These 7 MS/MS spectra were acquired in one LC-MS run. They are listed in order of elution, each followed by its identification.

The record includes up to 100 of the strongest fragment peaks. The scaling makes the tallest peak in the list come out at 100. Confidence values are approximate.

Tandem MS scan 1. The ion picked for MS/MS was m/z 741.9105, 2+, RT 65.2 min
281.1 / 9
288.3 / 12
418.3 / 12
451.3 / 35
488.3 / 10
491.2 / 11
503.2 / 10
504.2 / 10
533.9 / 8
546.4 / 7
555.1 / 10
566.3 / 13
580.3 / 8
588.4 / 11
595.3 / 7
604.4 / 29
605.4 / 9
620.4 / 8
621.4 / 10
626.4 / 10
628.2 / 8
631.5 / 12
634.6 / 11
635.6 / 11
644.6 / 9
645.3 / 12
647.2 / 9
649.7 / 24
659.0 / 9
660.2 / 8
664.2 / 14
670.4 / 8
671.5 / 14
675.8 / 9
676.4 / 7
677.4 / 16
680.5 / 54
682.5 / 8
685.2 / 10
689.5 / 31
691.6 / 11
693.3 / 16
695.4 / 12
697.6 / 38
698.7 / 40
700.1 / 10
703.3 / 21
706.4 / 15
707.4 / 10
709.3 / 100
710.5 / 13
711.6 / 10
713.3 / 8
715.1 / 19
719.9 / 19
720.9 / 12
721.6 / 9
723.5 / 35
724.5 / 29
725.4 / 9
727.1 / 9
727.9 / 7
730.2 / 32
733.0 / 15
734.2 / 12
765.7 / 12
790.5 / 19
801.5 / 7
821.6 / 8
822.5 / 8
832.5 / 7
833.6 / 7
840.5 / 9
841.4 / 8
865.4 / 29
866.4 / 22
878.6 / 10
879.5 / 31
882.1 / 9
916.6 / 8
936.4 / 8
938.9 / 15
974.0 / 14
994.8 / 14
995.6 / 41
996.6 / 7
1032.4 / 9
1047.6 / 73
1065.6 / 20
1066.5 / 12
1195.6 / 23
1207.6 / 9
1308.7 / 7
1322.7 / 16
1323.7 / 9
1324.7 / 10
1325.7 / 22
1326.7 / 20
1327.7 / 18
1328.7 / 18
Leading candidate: (+304.21)-LADVYQ(+0.98)AELR
ID confidence: 0.99
Other contenders: n/a
Mods: a TMTpro tag on the N-terminus and deamidation on Q6
Cleavages seen: 6 of 9
Protein: Glial fibrillary acidic protein (GFAP, P14136)
Position in protein: 112-121
Fragment ions:
ion	m/z
y2+	288.3
y4+	488.3
y7+	879.5
y9+	1065.6
b1+	418.3
b3+	604.4
b4+	703.3
b6+	995.6
b8+	1195.6
b9+	1308.7
precursor-H2O++	733.0
b3+ isotope	605.4
b6+ isotope	996.6

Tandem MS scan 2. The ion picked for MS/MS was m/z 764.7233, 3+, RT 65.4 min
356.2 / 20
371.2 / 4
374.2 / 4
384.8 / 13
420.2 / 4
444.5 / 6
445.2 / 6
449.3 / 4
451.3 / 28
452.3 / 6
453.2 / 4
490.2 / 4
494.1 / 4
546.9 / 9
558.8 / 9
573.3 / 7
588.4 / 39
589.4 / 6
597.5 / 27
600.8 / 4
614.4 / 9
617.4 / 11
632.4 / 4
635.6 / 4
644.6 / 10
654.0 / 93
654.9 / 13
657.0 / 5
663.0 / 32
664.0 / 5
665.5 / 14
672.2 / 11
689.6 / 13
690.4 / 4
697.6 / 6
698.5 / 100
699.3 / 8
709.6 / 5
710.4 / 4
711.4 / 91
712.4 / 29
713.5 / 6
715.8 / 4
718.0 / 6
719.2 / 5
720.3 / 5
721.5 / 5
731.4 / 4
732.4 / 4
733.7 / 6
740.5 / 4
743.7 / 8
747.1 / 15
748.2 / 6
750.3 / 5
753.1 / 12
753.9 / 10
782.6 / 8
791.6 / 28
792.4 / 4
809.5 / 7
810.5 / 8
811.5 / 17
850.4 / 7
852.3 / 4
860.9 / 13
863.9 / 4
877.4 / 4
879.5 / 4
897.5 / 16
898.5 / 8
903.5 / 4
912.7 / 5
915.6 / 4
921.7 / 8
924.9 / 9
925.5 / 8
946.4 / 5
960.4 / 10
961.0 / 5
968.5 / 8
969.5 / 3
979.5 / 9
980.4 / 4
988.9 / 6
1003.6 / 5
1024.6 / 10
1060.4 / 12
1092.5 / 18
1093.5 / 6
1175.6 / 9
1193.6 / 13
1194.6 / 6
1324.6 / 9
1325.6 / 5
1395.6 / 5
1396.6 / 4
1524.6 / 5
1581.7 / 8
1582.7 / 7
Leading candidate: (+304.21)-DEN(+0.98)SVELTMAEGPYK(+304.21)
ID confidence: 0.95
Other contenders: n/a
Mods: a TMTpro tag on the N-terminus, deamidation on N3 and a TMTpro tag on K15
Cleavages seen: 11 of 14
Protein: Neutral alpha-glucosidase AB (GANAB, Q14697)
Position in protein: 134-148
Fragment ions:
ion	m/z
y1+	451.3
y2+	614.4
y3+	711.4
y3++	356.2
y4++	384.8
y5+	897.5
y6+	968.5
y8++	600.8
b1+	420.2
b5+	850.4
b6+	979.5
b7+	1092.5
b7++	546.9
b8+	1193.6
b8++	597.5
b9+	1324.6
b9++	663.0
b10+	1395.6
b10++	698.5
b11+	1524.6
b12+	1581.7
b12++	791.6
y5-H2O+	879.5
b8-H2O++	588.4
b9-H2O++	654.0
b10-H2O++	689.6
y1+ isotope	452.3
y3+ isotope	712.4
y5+ isotope	898.5
y6+ isotope	969.5
b6+ isotope	980.4
b7+ isotope	1093.5
b8+ isotope	1194.6
b9+ isotope	1325.6
b10+ isotope	1396.6
b12+ isotope	1582.7

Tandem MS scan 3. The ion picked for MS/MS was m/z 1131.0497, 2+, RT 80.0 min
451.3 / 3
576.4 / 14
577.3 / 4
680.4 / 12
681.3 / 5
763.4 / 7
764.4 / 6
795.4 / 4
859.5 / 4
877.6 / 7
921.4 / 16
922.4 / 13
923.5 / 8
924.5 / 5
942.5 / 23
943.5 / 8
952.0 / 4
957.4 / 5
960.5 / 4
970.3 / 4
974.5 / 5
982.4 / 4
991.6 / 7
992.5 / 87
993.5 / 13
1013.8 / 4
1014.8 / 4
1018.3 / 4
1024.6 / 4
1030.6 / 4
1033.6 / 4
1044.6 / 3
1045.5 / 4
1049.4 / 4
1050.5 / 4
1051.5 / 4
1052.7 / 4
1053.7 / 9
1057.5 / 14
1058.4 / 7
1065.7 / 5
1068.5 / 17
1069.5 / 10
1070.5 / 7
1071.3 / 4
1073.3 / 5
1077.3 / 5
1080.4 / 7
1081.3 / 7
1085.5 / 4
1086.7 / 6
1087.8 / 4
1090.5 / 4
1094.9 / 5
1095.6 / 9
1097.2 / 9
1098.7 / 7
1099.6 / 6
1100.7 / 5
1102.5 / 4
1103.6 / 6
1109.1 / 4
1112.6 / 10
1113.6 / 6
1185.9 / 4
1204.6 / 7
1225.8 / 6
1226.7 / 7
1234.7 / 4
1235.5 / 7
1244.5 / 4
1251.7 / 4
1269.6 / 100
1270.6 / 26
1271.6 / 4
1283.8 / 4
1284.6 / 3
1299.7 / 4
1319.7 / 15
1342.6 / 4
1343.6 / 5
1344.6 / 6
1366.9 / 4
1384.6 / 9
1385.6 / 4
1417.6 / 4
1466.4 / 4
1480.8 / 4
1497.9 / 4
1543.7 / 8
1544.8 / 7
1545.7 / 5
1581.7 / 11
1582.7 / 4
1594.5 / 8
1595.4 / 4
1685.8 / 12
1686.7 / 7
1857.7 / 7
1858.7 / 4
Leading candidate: (+304.21)-VGDTSLDPN(+0.98)DFDFTVTGR
ID confidence: 0.98
Other contenders: n/a
Mods: a TMTpro tag on the N-terminus and deamidation on N9
Cleavages seen: 8 of 17
Protein: Methyl-CpG-binding protein 2 (MECP2, P51608)
Position in protein: 145-162
Fragment ions:
ion	m/z
y6+	680.4
y7+	795.4
y8+	942.5
y9+	1057.5
y11+	1269.6
y12+	1384.6
y15+	1685.8
y17+	1857.7
b3+	576.4
b6+	877.6
b7+	992.5
b9+	1204.6
b10+	1319.7
b12+	1581.7
b6-H2O+	859.5
b7-H2O+	974.5
b3+ isotope	577.3
y6+ isotope	681.3
y8+ isotope	943.5
b7+ isotope	993.5
y9+ isotope	1058.4
y11+ isotope	1270.6
y12+ isotope	1385.6
b12+ isotope	1582.7
y15+ isotope	1686.7
y17+ isotope	1858.7

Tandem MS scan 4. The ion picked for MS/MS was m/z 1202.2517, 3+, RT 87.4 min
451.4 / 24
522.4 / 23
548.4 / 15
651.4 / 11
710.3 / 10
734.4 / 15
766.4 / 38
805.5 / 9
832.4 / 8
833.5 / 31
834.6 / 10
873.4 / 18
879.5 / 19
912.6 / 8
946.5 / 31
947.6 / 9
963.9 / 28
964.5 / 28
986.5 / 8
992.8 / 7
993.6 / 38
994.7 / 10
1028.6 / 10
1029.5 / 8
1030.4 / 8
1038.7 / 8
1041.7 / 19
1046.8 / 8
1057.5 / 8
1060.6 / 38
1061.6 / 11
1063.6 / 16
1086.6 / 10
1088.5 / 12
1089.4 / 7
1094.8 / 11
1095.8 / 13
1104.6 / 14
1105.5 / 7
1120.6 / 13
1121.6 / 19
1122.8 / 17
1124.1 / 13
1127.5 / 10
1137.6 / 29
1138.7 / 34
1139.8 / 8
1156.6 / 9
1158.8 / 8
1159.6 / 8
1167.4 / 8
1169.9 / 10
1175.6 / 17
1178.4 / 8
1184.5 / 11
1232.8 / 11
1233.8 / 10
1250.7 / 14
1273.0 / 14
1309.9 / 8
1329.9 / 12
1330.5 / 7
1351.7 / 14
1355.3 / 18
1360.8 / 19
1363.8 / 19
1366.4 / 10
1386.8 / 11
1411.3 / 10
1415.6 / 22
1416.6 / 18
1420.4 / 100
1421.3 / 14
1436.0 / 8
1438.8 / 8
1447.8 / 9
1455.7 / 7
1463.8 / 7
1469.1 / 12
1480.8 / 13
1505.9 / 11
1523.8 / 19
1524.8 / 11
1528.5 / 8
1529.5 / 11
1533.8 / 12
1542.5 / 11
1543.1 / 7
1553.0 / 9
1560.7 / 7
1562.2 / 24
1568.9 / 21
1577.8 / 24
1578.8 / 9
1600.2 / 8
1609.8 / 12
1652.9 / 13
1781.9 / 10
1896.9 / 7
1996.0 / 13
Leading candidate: (+304.21)-TAAWVLNN(+0.98)GQYEEDVEETEQNLDEAK(+304.21)
ID confidence: 0.85
Other contenders: (+304.21)-TAAWVLN(+0.98)NGQYEEDVEETEQNLDEAK(+304.21) (prob. 0.10)
Positional isomers that this scan does not fully resolve.
Mods: a TMTpro tag on the N-terminus, deamidation on N8 and a TMTpro tag on K26
Cleavages seen: 23 of 25
Protein: Ras GTPase-activating protein nGAP (RASAL2, Q9UJF2)
Position in protein: 959-984
Fragment ions, taking the likeliest candidate:
ion	m/z
y1+	451.4
y2+	522.4
y3+	651.4
y4+	766.4
y5+	879.5
y6+	993.6
y7+	1121.6
y8+	1250.7
y9+	1351.7
y10+	1480.8
y11+	1609.8
y13++	912.6
y15++	1041.7
y19++	1273.0
y20++	1330.5
y21++	1386.8
y22++	1436.0
y23++	1529.5
y25++	1600.2
b3+	548.4
b4+	734.4
b5+	833.5
b6+	946.5
b7+	1060.6
b8+	1175.6
b10+	1360.8
b11+	1523.8
b12+	1652.9
b13+	1781.9
b14+	1896.9
b15+	1996.0
b17++	1127.5
b21++	1363.8
b22++	1420.4
b24++	1542.5
b25++	1577.8
y10-NH3+	1463.8
b8-NH3+	1158.8
b22-H2O++	1411.3
b25-H2O++	1568.9
y11++ or a5+	805.5
b9+ or y8-H2O+	1232.8
b5+ isotope	834.6
b6+ isotope	947.6
y6+ isotope	994.7
b7+ isotope	1061.6
y7+ isotope	1122.8
b11+ isotope	1524.8

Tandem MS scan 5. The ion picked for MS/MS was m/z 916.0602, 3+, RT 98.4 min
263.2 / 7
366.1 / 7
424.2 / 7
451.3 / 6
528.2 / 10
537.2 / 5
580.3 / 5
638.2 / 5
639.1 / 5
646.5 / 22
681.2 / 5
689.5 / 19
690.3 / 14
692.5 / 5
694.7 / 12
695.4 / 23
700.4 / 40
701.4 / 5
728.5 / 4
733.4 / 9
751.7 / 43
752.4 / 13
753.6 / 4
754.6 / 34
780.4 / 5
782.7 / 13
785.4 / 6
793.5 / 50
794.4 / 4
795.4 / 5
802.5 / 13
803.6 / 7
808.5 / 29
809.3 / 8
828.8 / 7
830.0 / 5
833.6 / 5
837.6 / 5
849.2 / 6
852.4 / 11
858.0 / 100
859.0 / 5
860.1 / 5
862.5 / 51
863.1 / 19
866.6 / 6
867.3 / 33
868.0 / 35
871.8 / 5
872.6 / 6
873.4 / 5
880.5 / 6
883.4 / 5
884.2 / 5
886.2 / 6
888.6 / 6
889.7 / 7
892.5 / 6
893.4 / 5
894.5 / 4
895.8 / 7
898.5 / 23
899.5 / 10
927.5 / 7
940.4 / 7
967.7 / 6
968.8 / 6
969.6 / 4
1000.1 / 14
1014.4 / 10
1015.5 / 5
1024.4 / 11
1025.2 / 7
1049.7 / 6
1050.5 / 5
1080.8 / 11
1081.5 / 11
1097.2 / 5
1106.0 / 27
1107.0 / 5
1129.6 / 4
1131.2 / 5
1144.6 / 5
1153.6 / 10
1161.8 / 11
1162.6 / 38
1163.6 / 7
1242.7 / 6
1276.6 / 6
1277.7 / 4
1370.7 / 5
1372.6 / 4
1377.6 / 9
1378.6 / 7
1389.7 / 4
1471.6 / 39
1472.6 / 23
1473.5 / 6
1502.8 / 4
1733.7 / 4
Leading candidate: (+304.21)-DEC(+57.02)AFSFDTPESEGGLYIC(+57.02)MN
ID confidence: 0.90
Other contenders: n/a
Mods: a TMTpro tag on the N-terminus, carbamidomethylation on C3 and carbamidomethylation on C19
Cleavages seen: 8 of 20
Protein: Ubiquitin carboxyl-terminal hydrolase 5 (USP5, P45974)
Position in protein: 28-48
Fragment ions:
ion	m/z
y3+	424.2
y4+	537.2
y5+	700.4
b4+	780.4
b6+	1014.4
b8+	1276.6
b9+	1377.6
b9++	689.5
b11++	802.5
b16++	1024.4
y6-H2O+	795.4
y7-H2O+	852.4
b11-H2O++	793.5
a4+	752.4
b18++ or b7+	1161.8
y5+ isotope	701.4
b6+ isotope	1015.5
b8+ isotope	1277.7
b9+ isotope	1378.6

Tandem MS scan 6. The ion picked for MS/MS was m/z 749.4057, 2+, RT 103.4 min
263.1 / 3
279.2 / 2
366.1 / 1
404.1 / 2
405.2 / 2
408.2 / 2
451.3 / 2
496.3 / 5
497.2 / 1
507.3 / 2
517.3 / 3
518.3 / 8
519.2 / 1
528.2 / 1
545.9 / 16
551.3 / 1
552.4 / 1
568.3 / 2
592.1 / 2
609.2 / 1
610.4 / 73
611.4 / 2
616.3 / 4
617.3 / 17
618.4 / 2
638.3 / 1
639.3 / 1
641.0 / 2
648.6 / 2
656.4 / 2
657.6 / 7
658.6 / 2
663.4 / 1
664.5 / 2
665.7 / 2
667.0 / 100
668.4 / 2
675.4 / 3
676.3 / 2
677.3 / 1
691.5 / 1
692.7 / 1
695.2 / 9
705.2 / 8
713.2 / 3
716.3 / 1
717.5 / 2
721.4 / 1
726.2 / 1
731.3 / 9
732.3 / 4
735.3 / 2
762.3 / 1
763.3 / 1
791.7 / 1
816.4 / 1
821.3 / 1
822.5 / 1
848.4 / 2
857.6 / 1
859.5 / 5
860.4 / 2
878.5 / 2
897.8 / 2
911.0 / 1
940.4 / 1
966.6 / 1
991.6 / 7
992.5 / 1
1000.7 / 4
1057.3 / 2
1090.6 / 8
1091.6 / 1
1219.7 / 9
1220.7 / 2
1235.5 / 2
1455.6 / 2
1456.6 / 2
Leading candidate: (+304.21)-VTEEDIVELF
ID confidence: 0.90
Other contenders: n/a
Mods: a TMTpro tag on the N-terminus
Cleavages seen: 3 of 9
Protein: Polymerase delta-interacting protein 3 (POLDIP3, Q9BY77)
Position in protein: 291-300
Fragment ions:
ion	m/z
b6+	991.6
b7+	1090.6
b8+	1219.7
b3-H2O+	616.3
b3-NH3+	617.3
b3-NH3+ isotope	618.4
b6+ isotope	992.5
b7+ isotope	1091.6
b8+ isotope	1220.7

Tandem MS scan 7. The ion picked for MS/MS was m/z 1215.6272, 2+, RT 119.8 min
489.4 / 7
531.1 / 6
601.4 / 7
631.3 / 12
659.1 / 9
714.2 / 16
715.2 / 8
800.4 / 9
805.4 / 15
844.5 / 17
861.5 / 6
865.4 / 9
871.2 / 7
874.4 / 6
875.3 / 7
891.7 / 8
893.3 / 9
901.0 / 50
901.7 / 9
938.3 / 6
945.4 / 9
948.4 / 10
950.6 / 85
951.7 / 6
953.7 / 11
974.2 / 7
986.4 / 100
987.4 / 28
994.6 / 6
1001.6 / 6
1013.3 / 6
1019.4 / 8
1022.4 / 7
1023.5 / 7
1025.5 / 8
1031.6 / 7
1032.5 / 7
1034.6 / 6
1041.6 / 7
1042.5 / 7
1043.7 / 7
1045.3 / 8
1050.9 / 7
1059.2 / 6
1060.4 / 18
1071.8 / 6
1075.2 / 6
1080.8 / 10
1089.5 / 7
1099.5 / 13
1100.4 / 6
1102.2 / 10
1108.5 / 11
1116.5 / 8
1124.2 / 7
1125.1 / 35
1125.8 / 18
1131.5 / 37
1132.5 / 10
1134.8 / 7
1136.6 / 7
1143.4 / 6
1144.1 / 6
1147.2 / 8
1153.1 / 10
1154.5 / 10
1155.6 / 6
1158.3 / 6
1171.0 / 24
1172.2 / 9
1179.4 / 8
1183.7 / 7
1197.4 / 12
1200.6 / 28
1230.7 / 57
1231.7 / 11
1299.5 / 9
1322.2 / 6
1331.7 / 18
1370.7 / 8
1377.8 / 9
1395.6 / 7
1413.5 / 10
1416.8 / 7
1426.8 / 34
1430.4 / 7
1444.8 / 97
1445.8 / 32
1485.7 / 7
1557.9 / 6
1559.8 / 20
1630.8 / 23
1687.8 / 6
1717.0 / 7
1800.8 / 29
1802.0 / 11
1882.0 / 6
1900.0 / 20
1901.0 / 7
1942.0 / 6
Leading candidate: (+304.21)-AIAANEADAVTLDAGLVYDAY
ID confidence: 0.99
Other contenders: n/a
Mods: a TMTpro tag on the N-terminus
Cleavages seen: 14 of 20
Protein: Serotransferrin (TF, P02787)
Position in protein: 70-90
Fragment ions:
ion	m/z
y4+	531.1
y7+	800.4
y9+	986.4
y10+	1099.5
y11+	1200.6
y12+	1299.5
y13+	1370.7
y14+	1485.7
y19+	1942.0
b2+	489.4
b4+	631.3
b6+	874.4
b7+	945.4
b8+	1060.4
b9+	1131.5
b10+	1230.7
b11+	1331.7
b12+	1444.8
b13+	1559.8
b14+	1630.8
b15+	1687.8
b16+	1800.8
b17+	1900.0
b12-H2O+	1426.8
b17-H2O+	1882.0
a8+	1032.5
a12+	1416.8
y9+ isotope	987.4
y10+ isotope	1100.4
b9+ isotope	1132.5
b10+ isotope	1231.7
b12+ isotope	1445.8
b16+ isotope	1802.0
b17+ isotope	1901.0

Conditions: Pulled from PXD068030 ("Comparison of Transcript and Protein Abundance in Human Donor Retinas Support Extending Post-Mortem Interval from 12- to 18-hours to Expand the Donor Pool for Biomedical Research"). Organism of origin: Homo sapiens. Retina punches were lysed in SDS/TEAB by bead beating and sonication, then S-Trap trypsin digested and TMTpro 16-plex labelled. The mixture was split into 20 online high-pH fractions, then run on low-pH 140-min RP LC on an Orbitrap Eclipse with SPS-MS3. Sample details: material: retina (macular punch inferior to fovea); mixed in multiplex: post-mortem interval 12 h and 18 h, 7 donors; fraction: high pH fraction 20% acetonitrile. Digestion: trypsin. Fragment spectra were generated by CID and measured on Orbitrap Eclipse. MS2 resolution: low (0.5 m/z tolerance).